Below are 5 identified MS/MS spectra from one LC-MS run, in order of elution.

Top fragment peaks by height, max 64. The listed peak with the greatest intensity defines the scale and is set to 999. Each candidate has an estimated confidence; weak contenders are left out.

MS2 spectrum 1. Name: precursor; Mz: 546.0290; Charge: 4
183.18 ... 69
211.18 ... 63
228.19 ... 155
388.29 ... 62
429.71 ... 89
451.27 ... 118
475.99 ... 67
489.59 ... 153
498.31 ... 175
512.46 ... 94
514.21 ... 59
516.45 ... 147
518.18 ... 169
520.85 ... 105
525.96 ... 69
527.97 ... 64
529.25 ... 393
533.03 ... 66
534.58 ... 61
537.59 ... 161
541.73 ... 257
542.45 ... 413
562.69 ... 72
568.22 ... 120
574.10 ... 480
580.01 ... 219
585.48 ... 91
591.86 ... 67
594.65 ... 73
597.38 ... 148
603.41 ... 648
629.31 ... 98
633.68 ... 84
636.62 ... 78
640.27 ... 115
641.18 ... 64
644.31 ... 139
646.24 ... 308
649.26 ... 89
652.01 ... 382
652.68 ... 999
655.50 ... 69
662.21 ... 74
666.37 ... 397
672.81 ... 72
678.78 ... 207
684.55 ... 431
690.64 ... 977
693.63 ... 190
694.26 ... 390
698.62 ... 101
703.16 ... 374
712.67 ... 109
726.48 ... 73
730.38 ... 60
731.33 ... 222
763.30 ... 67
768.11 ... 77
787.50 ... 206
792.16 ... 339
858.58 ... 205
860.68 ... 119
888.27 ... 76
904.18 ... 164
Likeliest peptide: LNFSHGTHEYHAGTIKNVR
ID confidence: firm
Identified fragments:
183.18 ... 69 = ?
211.18 ... 63 = b2-NH3
228.19 ... 155 = b2
388.29 ... 62 = y3
429.71 ... 89 = ?
451.27 ... 118 = ?
475.99 ... 67 = ?
489.59 ... 153 = ?
498.31 ... 175 = y9^2+ or y4-H2O
512.46 ... 94 = b9^2+
514.21 ... 59 = ?
516.45 ... 147 = y4
518.18 ... 169 = ?
520.85 ... 105 = ?
525.96 ... 69 = ?
527.97 ... 64 = ?
529.25 ... 393 = ?
533.03 ... 66 = ?
534.58 ... 61 = ?
537.59 ... 161 = ?
541.73 ... 257 = prec-H2O^4+
542.45 ... 413 = ?
562.69 ... 72 = ?
568.22 ... 120 = ?
574.10 ... 480 = y15^3+
580.01 ... 219 = y10^2+
585.48 ... 91 = ?
591.86 ... 67 = ?
594.65 ... 73 = ?
597.38 ... 148 = ?
603.41 ... 648 = y16^3+
629.31 ... 98 = y5
633.68 ... 84 = ?
636.62 ... 78 = ?
640.27 ... 115 = ?
641.18 ... 64 = ?
644.31 ... 139 = y11^2+
646.24 ... 308 = ?
649.26 ... 89 = ?
652.01 ... 382 = y17^3+
652.68 ... 999 = ?
655.50 ... 69 = ?
662.21 ... 74 = ?
666.37 ... 397 = ?
672.81 ... 72 = ?
678.78 ... 207 = ?
684.55 ... 431 = ?
690.64 ... 977 = ?
693.63 ... 190 = ?
694.26 ... 390 = ?
698.62 ... 101 = ?
703.16 ... 374 = ?
712.67 ... 109 = ?
726.48 ... 73 = b13^2+
730.38 ... 60 = y6
731.33 ... 222 = ?
763.30 ... 67 = y13^2+
768.11 ... 77 = ?
787.50 ... 206 = y7
792.16 ... 339 = y14^2+
858.58 ... 205 = y8
860.68 ... 119 = y15^2+
888.27 ... 76 = ?
904.18 ... 164 = y16^2+

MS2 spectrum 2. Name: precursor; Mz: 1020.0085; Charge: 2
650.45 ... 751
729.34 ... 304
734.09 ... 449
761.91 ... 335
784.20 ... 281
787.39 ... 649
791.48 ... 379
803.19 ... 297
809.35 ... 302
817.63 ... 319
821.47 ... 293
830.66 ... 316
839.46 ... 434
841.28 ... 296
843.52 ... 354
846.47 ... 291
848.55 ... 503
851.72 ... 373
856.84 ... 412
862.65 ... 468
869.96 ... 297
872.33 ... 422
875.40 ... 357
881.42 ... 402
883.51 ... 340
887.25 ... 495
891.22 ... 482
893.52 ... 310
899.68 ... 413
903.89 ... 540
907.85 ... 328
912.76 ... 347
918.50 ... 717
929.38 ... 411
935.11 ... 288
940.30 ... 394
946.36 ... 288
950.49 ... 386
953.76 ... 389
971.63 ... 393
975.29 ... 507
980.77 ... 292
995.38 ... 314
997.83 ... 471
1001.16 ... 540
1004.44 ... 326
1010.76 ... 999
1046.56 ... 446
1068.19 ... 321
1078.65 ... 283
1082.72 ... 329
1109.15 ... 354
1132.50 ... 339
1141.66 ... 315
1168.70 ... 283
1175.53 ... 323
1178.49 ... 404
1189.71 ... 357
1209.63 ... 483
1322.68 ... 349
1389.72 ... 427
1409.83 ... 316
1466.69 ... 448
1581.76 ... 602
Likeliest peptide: TTVGVDGSLYKMHPQYSR
ID confidence: firm
Identified fragments:
650.45 ... 751 = y5
729.34 ... 304 = ?
734.09 ... 449 = y12^2+
761.91 ... 335 = ?
784.20 ... 281 = ?
787.39 ... 649 = y6
791.48 ... 379 = y13^2+
803.19 ... 297 = ?
809.35 ... 302 = ?
817.63 ... 319 = ?
821.47 ... 293 = ?
830.66 ... 316 = ?
839.46 ... 434 = ?
841.28 ... 296 = y14^2+
843.52 ... 354 = ?
846.47 ... 291 = ?
848.55 ... 503 = ?
851.72 ... 373 = ?
856.84 ... 412 = ?
862.65 ... 468 = ?
869.96 ... 297 = ?
872.33 ... 422 = ?
875.40 ... 357 = ?
881.42 ... 402 = ?
883.51 ... 340 = ?
887.25 ... 495 = ?
891.22 ... 482 = ?
893.52 ... 310 = ?
899.68 ... 413 = ?
903.89 ... 540 = ?
907.85 ... 328 = ?
912.76 ... 347 = ?
918.50 ... 717 = y7
929.38 ... 411 = ?
935.11 ... 288 = ?
940.30 ... 394 = ?
946.36 ... 288 = ?
950.49 ... 386 = ?
953.76 ... 389 = ?
971.63 ... 393 = ?
975.29 ... 507 = ?
980.77 ... 292 = ?
995.38 ... 314 = ?
997.83 ... 471 = ?
1001.16 ... 540 = ?
1004.44 ... 326 = ?
1010.76 ... 999 = ?
1046.56 ... 446 = y8
1068.19 ... 321 = ?
1078.65 ... 283 = ?
1082.72 ... 329 = ?
1109.15 ... 354 = ?
1132.50 ... 339 = ?
1141.66 ... 315 = ?
1168.70 ... 283 = ?
1175.53 ... 323 = ?
1178.49 ... 404 = ?
1189.71 ... 357 = ?
1209.63 ... 483 = y9
1322.68 ... 349 = y10
1389.72 ... 427 = b13
1409.83 ... 316 = y11
1466.69 ... 448 = y12
1581.76 ... 602 = y13

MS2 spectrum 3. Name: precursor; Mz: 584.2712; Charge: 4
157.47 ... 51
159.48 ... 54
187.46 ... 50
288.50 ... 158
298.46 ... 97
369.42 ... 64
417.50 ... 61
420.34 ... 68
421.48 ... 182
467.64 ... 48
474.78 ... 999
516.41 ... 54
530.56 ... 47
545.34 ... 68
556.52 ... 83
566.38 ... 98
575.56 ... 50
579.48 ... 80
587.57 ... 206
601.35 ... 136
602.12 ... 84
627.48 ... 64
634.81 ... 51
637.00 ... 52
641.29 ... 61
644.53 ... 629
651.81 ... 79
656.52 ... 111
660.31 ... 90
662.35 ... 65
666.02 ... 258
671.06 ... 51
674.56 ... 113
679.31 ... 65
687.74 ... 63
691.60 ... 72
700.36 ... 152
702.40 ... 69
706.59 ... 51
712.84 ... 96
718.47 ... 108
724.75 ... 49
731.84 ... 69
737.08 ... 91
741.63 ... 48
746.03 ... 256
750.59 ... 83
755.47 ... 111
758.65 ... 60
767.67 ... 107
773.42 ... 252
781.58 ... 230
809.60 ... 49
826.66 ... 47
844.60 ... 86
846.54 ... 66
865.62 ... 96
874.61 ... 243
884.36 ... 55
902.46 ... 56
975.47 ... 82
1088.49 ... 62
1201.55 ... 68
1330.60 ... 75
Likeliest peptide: C[+57.0215]HAFEKEWLEC[+57.0215]AEGIGELR
ID confidence: firm
Identified fragments:
157.47 ... 51 = ?
159.48 ... 54 = ?
187.46 ... 50 = ?
288.50 ... 158 = y2
298.46 ... 97 = b2
369.42 ... 64 = b3
417.50 ... 61 = y3
420.34 ... 68 = ?
421.48 ... 182 = ?
467.64 ... 48 = ?
474.78 ... 999 = ?
516.41 ... 54 = b4
530.56 ... 47 = ?
545.34 ... 68 = ?
556.52 ... 83 = ?
566.38 ... 98 = ?
575.56 ... 50 = ?
579.48 ... 80 = ?
587.57 ... 206 = y5
601.35 ... 136 = b9^2+ or y15-H2O^3+
602.12 ... 84 = ?
627.48 ... 64 = ?
634.81 ... 51 = ?
637.00 ... 52 = ?
641.29 ... 61 = ?
644.53 ... 629 = y6
651.81 ... 79 = ?
656.52 ... 111 = ?
660.31 ... 90 = ?
662.35 ... 65 = ?
666.02 ... 258 = b10^2+
671.06 ... 51 = ?
674.56 ... 113 = ?
679.31 ... 65 = ?
687.74 ... 63 = ?
691.60 ... 72 = ?
700.36 ... 152 = ?
702.40 ... 69 = ?
706.59 ... 51 = ?
712.84 ... 96 = ?
718.47 ... 108 = ?
724.75 ... 49 = ?
731.84 ... 69 = ?
737.08 ... 91 = b11-H2O^2+
741.63 ... 48 = ?
746.03 ... 256 = b11^2+
750.59 ... 83 = ?
755.47 ... 111 = b6-H2O or y7-H2O
758.65 ... 60 = ?
767.67 ... 107 = ?
773.42 ... 252 = b6 or y7
781.58 ... 230 = b12^2+ or y13^2+
809.60 ... 49 = ?
826.66 ... 47 = y8-H2O
844.60 ... 86 = y8
846.54 ... 66 = ?
865.62 ... 96 = b14-H2O^2+
874.61 ... 243 = b14^2+
884.36 ... 55 = ?
902.46 ... 56 = b7
975.47 ... 82 = ?
1088.49 ... 62 = b8
1201.55 ... 68 = b9
1330.60 ... 75 = b10

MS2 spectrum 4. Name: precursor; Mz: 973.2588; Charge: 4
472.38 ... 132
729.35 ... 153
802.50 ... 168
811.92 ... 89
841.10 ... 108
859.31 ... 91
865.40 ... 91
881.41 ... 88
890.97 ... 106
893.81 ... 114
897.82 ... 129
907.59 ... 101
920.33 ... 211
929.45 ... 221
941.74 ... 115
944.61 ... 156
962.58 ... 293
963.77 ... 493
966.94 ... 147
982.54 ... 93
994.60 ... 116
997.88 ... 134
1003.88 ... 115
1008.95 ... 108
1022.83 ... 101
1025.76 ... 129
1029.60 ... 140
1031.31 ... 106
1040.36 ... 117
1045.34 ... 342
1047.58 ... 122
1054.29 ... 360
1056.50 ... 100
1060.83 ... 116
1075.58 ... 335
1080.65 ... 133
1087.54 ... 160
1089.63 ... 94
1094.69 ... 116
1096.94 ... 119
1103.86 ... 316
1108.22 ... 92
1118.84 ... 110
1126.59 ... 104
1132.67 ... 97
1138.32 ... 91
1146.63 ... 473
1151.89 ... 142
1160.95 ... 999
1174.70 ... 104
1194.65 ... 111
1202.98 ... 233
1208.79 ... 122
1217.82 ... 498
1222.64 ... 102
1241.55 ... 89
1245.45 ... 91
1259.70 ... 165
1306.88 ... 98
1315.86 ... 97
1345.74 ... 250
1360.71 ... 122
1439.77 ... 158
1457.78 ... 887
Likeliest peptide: LLVVTDPRADHQPLTEASYVNIPTIALC[+57.0215]NTDSPLR
ID confidence: good
Identified fragments:
472.38 ... 132 = y4
729.35 ... 153 = ?
802.50 ... 168 = y7
811.92 ... 89 = ?
841.10 ... 108 = ?
859.31 ... 91 = ?
865.40 ... 91 = ?
881.41 ... 88 = ?
890.97 ... 106 = ?
893.81 ... 114 = b16^2+
897.82 ... 129 = ?
907.59 ... 101 = ?
920.33 ... 211 = ?
929.45 ... 221 = ?
941.74 ... 115 = ?
944.61 ... 156 = ?
962.58 ... 293 = y8
963.77 ... 493 = b18-H2O^2+
966.94 ... 147 = ?
982.54 ... 93 = ?
994.60 ... 116 = ?
997.88 ... 134 = ?
1003.88 ... 115 = ?
1008.95 ... 108 = ?
1022.83 ... 101 = ?
1025.76 ... 129 = ?
1029.60 ... 140 = ?
1031.31 ... 106 = ?
1040.36 ... 117 = ?
1045.34 ... 342 = b19-H2O^2+
1047.58 ... 122 = ?
1054.29 ... 360 = b19^2+
1056.50 ... 100 = ?
1060.83 ... 116 = ?
1075.58 ... 335 = y9
1080.65 ... 133 = b10
1087.54 ... 160 = ?
1089.63 ... 94 = ?
1094.69 ... 116 = b20-H2O^2+
1096.94 ... 119 = ?
1103.86 ... 316 = b20^2+
1108.22 ... 92 = ?
1118.84 ... 110 = ?
1126.59 ... 104 = ?
1132.67 ... 97 = ?
1138.32 ... 91 = ?
1146.63 ... 473 = y10
1151.89 ... 142 = ?
1160.95 ... 999 = b21^2+
1174.70 ... 104 = ?
1194.65 ... 111 = ?
1202.98 ... 233 = ?
1208.79 ... 122 = ?
1217.82 ... 498 = ?
1222.64 ... 102 = ?
1241.55 ... 89 = ?
1245.45 ... 91 = ?
1259.70 ... 165 = y11
1306.88 ... 98 = ?
1315.86 ... 97 = ?
1345.74 ... 250 = b12
1360.71 ... 122 = y12
1439.77 ... 158 = y13-H2O
1457.78 ... 887 = y13

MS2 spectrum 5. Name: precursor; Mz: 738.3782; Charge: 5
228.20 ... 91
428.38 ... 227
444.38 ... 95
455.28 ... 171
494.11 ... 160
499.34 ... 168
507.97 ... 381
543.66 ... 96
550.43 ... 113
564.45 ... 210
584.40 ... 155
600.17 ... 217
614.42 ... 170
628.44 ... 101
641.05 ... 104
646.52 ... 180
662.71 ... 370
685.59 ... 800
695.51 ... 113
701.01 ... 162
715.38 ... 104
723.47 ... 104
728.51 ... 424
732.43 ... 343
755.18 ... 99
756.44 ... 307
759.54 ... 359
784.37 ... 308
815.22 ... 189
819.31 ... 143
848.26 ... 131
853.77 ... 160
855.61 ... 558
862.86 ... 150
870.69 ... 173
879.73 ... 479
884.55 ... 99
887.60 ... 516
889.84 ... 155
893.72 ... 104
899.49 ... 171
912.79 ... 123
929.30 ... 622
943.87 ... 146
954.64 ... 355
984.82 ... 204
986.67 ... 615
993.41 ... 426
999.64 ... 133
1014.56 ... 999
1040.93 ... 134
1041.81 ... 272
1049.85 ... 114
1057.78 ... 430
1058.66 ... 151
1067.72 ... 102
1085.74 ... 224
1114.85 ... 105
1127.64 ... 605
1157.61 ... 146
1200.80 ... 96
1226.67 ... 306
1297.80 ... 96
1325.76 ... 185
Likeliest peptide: VEPTHKSKIVEFLQSFDEITAMTGDGVNDAPALK
ID confidence: good
Identified fragments:
228.20 ... 91 = ?
428.38 ... 227 = y4
444.38 ... 95 = ?
455.28 ... 171 = ?
494.11 ... 160 = ?
499.34 ... 168 = y5
507.97 ... 381 = ?
543.66 ... 96 = ?
550.43 ... 113 = ?
564.45 ... 210 = b5
584.40 ... 155 = ?
600.17 ... 217 = ?
614.42 ... 170 = y6
628.44 ... 101 = ?
641.05 ... 104 = ?
646.52 ... 180 = ?
662.71 ... 370 = ?
685.59 ... 800 = ?
695.51 ... 113 = ?
701.01 ... 162 = ?
715.38 ... 104 = ?
723.47 ... 104 = ?
728.51 ... 424 = y7
732.43 ... 343 = ?
755.18 ... 99 = b13^2+
756.44 ... 307 = ?
759.54 ... 359 = ?
784.37 ... 308 = ?
815.22 ... 189 = ?
819.31 ... 143 = b14^2+
848.26 ... 131 = ?
853.77 ... 160 = ?
855.61 ... 558 = ?
862.86 ... 150 = b15^2+
870.69 ... 173 = ?
879.73 ... 479 = ?
884.55 ... 99 = y9
887.60 ... 516 = ?
889.84 ... 155 = ?
893.72 ... 104 = ?
899.49 ... 171 = ?
912.79 ... 123 = ?
929.30 ... 622 = ?
943.87 ... 146 = ?
954.64 ... 355 = b26^3+
984.82 ... 204 = b17-H2O^2+
986.67 ... 615 = ?
993.41 ... 426 = b17^2+
999.64 ... 133 = y10
1014.56 ... 999 = ?
1040.93 ... 134 = ?
1041.81 ... 272 = ?
1049.85 ... 114 = ?
1057.78 ... 430 = ?
1058.66 ... 151 = ?
1067.72 ... 102 = ?
1085.74 ... 224 = ?
1114.85 ... 105 = b19^2+
1127.64 ... 605 = ?
1157.61 ... 146 = y12
1200.80 ... 96 = b21^2+
1226.67 ... 306 = ?
1297.80 ... 96 = ?
1325.76 ... 185 = ?

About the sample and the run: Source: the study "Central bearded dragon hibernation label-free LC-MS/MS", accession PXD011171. Taxonomy: Pogona vitticeps. The sample was digested using trypsin. Instrument: Orbitrap Fusion Lumos. The fragment scans are low resolution (about ±0.5 m/z).